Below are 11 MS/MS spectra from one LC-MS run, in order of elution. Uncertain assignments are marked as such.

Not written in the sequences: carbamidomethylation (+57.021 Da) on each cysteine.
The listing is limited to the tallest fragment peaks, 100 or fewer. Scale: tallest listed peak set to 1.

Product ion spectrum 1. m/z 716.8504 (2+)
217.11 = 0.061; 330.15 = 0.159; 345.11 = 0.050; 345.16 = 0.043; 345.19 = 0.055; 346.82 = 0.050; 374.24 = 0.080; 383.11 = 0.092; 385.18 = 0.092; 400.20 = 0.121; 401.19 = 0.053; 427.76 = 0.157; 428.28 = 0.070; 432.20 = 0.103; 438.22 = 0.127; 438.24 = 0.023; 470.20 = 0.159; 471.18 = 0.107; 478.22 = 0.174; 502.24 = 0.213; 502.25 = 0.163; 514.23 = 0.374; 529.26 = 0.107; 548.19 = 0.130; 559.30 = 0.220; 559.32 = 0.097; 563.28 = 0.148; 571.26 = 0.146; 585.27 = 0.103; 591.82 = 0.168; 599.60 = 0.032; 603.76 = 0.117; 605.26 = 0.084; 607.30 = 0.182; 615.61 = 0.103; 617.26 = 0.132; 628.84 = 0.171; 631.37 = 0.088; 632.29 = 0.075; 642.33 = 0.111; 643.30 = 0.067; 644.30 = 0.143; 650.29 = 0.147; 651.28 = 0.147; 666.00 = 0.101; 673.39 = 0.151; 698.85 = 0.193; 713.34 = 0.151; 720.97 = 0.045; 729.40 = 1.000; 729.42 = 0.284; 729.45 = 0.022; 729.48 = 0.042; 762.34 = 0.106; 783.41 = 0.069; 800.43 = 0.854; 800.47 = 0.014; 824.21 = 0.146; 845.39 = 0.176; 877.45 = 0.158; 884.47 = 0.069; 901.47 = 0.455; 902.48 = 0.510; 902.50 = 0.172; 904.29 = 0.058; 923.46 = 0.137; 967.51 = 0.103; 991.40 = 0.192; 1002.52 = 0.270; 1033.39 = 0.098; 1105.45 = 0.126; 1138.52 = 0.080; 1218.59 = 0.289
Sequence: DVDTTTAGINAQAR, probability 90%
Peak annotations: 385.18 = int(NAQA), 559.30 = y5, 729.40 = y7, 783.41 = y8-NH3, 800.43 = y8, 884.47 = y9-NH3, 901.47 = y9, 902.48 = y9+i, 1002.52 = y10, 1218.59 = y12

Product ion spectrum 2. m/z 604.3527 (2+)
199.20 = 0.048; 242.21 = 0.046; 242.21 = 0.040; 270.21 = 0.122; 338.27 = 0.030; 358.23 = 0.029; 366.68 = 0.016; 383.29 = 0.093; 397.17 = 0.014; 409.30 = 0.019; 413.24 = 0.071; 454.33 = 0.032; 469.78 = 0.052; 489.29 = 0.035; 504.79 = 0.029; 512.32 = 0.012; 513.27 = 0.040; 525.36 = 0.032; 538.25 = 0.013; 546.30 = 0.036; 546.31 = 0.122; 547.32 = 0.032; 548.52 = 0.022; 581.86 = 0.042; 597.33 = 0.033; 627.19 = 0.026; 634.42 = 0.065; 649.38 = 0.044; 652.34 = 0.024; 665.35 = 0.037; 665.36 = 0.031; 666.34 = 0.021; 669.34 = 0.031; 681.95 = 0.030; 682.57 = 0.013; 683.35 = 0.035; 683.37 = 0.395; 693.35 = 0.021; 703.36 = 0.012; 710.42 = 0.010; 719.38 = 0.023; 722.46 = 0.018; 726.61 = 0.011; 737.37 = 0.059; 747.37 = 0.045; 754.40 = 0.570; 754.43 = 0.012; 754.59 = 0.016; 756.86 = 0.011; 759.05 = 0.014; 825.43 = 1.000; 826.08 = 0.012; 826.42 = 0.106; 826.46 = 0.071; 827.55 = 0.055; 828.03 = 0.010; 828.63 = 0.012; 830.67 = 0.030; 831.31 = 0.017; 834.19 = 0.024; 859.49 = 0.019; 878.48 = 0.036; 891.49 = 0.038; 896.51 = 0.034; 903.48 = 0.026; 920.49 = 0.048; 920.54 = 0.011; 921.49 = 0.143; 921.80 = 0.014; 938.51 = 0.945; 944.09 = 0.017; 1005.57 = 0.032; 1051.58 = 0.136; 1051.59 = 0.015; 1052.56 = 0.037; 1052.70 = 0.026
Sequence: RILDLYSLSK, probability 75%; alternatively other, probability 25%
Peak annotations: 597.33 = y5, 710.42 = y6, 825.43 = y7, 920.49 = y8-H2O, 921.49 = y8-NH3, 938.51 = y8, 1051.59 = y9

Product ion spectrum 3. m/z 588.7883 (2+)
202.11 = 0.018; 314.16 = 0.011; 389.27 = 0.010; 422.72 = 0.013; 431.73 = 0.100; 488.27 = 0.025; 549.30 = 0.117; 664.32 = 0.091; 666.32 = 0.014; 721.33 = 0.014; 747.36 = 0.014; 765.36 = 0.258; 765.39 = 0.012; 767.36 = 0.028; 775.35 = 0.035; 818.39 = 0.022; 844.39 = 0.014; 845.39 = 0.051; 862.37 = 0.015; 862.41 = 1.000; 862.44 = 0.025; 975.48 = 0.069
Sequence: SNLPTDCTLR, probability 90%
Peak annotations: 664.32 = y5, 747.36 = y6-H2O, 765.36 = y6, 844.39 = y7-H2O, 845.39 = y7-NH3, 862.41 = y7, 975.48 = y8

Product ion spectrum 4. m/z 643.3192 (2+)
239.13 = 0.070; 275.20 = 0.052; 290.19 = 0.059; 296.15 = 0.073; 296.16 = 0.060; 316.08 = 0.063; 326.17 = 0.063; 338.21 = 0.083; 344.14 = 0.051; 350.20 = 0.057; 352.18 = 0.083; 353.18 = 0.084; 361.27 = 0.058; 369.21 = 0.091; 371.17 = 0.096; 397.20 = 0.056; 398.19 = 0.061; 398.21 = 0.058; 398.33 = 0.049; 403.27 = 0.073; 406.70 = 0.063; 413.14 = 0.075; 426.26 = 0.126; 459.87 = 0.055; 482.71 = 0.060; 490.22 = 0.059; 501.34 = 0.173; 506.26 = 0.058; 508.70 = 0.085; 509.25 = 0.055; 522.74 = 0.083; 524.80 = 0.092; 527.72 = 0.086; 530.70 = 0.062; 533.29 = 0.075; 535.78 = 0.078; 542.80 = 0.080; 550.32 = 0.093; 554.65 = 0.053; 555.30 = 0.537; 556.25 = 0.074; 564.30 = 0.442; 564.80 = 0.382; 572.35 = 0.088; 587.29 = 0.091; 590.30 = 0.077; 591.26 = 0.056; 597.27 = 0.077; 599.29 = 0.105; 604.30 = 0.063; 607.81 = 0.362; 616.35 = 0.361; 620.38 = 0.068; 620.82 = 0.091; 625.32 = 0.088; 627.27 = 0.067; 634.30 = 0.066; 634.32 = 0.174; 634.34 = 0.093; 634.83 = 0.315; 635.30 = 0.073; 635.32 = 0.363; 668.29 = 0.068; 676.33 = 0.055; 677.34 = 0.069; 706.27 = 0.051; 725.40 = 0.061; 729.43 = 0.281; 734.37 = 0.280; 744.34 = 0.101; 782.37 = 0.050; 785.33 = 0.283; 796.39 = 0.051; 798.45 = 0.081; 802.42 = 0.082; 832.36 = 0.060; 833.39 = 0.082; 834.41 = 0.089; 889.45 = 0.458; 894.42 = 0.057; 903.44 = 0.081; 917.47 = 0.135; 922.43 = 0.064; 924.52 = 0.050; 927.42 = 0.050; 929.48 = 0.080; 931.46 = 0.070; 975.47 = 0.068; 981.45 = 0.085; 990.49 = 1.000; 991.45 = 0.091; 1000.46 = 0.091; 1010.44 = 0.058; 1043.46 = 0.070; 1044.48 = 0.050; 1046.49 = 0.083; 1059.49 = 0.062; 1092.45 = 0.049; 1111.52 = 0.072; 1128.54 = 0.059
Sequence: ASHTCLDVIGGR, probability 99%
Peak annotations: 564.30 = y10²⁺, 599.29 = y11-NH3²⁺, 616.35 = y6, 634.32 = precursor-H2O²⁺, 729.43 = y7, 785.33 = b7, 889.45 = y8, 990.49 = y9, 1111.52 = b11

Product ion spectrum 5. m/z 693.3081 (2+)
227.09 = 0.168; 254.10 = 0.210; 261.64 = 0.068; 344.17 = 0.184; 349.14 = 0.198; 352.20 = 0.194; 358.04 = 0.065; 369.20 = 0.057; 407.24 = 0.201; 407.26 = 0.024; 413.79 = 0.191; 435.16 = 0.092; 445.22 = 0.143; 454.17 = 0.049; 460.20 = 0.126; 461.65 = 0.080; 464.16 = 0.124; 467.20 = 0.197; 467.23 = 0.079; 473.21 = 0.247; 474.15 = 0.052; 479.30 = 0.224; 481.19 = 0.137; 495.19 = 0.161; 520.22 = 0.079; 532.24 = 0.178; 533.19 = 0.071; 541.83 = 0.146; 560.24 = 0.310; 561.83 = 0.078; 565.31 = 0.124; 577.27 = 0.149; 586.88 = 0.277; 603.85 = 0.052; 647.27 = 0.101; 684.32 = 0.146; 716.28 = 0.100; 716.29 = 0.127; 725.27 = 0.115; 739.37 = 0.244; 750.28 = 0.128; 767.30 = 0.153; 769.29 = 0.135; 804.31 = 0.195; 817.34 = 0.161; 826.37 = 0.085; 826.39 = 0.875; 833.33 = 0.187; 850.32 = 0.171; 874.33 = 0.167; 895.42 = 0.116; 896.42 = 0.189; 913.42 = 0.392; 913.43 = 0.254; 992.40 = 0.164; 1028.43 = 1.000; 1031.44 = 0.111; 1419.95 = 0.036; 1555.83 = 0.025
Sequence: RGSGDSSTSTSTSR, probability 90%
Peak annotations: 460.20 = b10-NH3²⁺, 473.21 = b5, 560.24 = b6, 647.27 = b7, 684.32 = precursor-H2O²⁺, 739.37 = y7, 817.34 = b9-H2O, 826.39 = y8, 895.42 = y9-H2O, 913.42 = y9, 1028.43 = y10

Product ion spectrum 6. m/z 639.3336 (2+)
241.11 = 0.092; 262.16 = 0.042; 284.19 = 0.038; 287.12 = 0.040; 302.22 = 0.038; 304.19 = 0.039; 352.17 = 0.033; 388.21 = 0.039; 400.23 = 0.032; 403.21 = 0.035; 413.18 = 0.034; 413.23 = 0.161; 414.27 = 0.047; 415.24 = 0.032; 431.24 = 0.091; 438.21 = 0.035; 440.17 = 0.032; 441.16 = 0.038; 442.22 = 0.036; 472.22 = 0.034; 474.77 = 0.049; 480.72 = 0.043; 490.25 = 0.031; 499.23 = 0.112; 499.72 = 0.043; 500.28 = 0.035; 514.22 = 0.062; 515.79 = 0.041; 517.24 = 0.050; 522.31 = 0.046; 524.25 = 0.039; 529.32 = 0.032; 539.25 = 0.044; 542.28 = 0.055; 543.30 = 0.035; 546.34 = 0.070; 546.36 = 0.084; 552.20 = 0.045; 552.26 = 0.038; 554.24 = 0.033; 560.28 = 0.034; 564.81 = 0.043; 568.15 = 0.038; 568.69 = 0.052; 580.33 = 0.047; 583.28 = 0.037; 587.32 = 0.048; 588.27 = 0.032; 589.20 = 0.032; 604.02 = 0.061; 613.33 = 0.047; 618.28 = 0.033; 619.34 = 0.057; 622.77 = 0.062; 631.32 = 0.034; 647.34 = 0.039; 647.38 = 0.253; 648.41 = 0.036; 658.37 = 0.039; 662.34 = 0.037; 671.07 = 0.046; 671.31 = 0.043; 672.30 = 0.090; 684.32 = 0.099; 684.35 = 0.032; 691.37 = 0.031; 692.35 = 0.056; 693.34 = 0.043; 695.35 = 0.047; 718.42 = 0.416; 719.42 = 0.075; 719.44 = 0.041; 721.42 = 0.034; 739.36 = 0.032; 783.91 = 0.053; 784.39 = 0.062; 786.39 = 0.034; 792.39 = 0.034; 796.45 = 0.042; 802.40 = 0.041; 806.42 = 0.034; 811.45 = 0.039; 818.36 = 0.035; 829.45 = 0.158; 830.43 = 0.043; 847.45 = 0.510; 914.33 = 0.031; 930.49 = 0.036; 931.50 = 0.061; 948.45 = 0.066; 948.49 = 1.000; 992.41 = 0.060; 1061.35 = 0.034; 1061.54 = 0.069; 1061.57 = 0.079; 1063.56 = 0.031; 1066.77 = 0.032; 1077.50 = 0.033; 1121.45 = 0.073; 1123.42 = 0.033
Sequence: DTITEATNTAIK, probability 90%
Peak annotations: 414.27 = y4-H2O, 647.38 = y6, 718.42 = y7, 829.45 = y8-H2O, 830.43 = y8-NH3, 847.45 = y8, 930.49 = y9-H2O, 948.49 = y9, 1061.57 = y10

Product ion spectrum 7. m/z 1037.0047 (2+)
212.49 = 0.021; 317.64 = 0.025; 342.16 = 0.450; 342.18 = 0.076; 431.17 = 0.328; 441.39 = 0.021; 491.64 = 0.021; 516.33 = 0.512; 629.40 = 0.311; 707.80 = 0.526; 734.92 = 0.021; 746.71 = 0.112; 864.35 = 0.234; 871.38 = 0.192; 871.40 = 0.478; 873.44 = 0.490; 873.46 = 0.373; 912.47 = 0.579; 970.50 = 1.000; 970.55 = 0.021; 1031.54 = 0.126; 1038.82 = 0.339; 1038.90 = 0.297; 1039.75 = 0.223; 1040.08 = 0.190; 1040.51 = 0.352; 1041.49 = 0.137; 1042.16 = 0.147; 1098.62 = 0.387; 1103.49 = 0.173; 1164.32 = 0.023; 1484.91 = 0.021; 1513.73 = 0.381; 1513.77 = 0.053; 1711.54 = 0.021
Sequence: VDDTEEASQKPEDILAQGK, probability 90%
Peak annotations: 629.40 = y6, 871.40 = b16²⁺, 873.46 = y8, 970.50 = y9, 1098.62 = y10, 1103.49 = b10, 1513.77 = y14

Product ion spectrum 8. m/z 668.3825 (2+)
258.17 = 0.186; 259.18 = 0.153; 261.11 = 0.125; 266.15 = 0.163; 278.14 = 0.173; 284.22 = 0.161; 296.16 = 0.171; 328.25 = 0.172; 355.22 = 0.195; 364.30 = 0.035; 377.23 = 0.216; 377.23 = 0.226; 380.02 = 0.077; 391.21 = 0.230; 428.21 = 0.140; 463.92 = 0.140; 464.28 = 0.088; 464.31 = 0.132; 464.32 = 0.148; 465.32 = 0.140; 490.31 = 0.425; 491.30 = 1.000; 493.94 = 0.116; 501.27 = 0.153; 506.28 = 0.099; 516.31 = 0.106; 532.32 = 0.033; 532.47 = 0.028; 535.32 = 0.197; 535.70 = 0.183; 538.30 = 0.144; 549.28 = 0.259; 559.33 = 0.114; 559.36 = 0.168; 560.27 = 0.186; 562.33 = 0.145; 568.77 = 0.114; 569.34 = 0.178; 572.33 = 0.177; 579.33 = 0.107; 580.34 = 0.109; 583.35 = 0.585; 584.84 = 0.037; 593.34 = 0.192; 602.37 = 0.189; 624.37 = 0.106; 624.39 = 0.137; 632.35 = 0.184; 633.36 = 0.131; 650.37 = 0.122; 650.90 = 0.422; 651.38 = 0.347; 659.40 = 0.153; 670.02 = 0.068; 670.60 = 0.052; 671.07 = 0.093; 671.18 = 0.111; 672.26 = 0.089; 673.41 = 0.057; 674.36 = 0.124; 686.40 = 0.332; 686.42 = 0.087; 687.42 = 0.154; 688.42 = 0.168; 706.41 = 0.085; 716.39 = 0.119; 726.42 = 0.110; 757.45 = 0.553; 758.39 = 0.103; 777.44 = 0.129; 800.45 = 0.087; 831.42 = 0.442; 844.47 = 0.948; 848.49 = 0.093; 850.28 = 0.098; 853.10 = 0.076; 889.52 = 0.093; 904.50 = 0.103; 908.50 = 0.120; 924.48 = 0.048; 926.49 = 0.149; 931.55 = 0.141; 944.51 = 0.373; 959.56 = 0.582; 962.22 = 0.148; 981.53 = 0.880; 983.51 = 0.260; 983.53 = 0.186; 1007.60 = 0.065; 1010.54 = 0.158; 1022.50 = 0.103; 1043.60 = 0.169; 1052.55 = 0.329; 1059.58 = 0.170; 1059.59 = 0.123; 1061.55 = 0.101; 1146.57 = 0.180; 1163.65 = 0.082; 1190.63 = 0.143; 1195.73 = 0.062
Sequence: GILAHSAPVLTEK, probability 90%
Peak annotations: 572.33 = y5-NH3, 579.33 = b6, 632.35 = b7-H2O, 686.40 = y6, 757.45 = y7, 844.47 = y8, 959.56 = b10, 981.53 = y9, 1052.55 = y10

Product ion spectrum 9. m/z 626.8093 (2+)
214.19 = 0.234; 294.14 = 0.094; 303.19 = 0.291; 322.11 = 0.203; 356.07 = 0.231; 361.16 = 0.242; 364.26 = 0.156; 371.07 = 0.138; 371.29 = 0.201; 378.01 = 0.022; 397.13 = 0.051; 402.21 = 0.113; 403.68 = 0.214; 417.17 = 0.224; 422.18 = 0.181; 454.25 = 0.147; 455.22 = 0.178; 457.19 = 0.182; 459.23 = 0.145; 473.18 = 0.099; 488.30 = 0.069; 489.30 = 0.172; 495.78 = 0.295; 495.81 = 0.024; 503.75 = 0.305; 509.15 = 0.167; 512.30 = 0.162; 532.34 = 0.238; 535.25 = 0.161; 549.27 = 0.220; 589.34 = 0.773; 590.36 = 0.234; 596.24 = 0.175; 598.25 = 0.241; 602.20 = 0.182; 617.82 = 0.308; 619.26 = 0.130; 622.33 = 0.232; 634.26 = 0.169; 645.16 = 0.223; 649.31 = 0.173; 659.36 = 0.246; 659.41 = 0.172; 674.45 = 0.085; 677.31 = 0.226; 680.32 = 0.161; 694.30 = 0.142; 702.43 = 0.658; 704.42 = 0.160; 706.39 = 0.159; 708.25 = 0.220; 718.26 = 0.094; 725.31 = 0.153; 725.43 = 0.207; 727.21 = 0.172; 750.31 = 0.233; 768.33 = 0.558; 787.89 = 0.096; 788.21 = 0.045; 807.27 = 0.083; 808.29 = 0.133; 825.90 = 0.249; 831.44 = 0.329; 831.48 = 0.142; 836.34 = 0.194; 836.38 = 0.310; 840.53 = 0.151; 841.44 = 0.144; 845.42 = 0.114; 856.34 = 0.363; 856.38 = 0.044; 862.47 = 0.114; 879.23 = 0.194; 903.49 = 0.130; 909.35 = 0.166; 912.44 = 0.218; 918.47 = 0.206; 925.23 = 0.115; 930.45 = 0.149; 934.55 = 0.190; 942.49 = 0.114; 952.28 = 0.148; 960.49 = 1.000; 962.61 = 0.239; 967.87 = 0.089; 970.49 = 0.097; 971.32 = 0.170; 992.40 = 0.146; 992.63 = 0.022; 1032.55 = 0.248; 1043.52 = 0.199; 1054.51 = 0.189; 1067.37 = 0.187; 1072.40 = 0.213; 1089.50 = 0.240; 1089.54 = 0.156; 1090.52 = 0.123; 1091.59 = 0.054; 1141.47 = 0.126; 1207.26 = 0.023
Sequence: YEEEITALER, probability 90%
Peak annotations: 589.34 = y5, 831.44 = y7, 836.38 = b7, 942.49 = y8-H2O, 960.49 = y8, 1089.54 = y9

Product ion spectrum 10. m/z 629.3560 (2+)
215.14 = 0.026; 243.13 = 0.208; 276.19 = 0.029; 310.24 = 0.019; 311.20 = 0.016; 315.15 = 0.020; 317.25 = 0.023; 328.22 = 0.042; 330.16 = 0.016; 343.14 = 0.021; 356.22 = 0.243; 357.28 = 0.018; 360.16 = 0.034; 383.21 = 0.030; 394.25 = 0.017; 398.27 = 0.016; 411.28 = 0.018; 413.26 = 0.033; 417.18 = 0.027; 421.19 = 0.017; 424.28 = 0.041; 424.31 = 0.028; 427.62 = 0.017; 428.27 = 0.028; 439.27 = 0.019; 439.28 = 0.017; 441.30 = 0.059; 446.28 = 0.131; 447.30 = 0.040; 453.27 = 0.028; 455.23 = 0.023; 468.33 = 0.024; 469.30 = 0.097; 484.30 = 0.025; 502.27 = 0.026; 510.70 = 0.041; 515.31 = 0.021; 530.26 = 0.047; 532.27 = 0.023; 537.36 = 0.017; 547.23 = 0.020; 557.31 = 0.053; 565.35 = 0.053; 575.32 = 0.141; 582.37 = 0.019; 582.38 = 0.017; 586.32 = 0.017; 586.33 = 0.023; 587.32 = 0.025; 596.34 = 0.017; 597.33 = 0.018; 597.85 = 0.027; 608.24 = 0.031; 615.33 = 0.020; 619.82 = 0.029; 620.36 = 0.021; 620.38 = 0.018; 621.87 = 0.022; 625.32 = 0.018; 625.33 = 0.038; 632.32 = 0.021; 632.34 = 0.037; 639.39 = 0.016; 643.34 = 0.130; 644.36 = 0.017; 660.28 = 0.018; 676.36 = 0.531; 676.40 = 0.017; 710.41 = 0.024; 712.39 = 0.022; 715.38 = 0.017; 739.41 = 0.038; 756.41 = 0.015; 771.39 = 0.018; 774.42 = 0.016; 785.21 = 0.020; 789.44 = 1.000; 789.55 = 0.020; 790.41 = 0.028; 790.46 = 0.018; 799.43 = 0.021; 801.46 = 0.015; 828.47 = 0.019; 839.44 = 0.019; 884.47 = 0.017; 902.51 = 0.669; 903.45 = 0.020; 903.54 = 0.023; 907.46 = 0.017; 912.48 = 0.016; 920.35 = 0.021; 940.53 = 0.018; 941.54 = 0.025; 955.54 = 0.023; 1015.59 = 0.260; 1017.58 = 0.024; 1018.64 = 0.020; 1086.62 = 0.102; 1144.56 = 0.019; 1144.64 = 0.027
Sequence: LEILSALEVDR, probability 80%; alternatively other, probability 20%
Peak annotations: 243.13 = b2, 328.22 = a3, 356.22 = b3, 469.30 = b4, 620.36 = precursor-H2O²⁺, 771.39 = y7-H2O, 884.47 = y8-H2O, 902.51 = y8, 1015.59 = y9, 1144.64 = y10

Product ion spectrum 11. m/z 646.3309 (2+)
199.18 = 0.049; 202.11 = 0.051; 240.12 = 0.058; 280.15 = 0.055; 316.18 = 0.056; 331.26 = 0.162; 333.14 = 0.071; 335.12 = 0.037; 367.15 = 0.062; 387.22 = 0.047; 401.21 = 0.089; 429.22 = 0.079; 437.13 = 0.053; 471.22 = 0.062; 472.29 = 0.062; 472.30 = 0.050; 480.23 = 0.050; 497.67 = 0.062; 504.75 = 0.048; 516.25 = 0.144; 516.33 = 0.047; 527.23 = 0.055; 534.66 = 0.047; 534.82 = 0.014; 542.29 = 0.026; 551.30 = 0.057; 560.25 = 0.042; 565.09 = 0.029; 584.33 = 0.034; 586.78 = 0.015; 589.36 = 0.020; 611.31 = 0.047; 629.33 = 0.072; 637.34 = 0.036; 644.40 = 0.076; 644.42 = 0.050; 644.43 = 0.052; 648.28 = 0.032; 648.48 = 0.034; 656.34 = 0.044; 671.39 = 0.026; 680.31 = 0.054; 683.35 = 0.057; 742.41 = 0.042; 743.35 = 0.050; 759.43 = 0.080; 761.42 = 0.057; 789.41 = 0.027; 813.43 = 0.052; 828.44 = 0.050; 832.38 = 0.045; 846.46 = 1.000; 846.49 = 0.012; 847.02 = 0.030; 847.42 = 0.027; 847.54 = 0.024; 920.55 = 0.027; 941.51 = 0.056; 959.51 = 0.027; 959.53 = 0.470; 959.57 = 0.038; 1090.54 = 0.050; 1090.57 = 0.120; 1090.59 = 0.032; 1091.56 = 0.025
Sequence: SNMISDLAELAK, probability 99%
Peak annotations: 644.40 = y6, 742.41 = y7-NH3, 759.43 = y7, 828.44 = y8-H2O, 832.38 = b8, 846.46 = y8, 959.53 = y9, 1090.59 = y10

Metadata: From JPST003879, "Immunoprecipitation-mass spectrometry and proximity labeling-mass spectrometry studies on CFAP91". The specimen is from Mus musculus. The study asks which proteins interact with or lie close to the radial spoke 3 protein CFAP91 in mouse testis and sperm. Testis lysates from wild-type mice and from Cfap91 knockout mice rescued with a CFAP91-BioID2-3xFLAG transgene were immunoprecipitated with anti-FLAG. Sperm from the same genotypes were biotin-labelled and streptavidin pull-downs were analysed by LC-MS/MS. Recorded for this sample: method: nanoLC-MS/MS, timsTOF Pro. Cleavage enzyme: trypsin.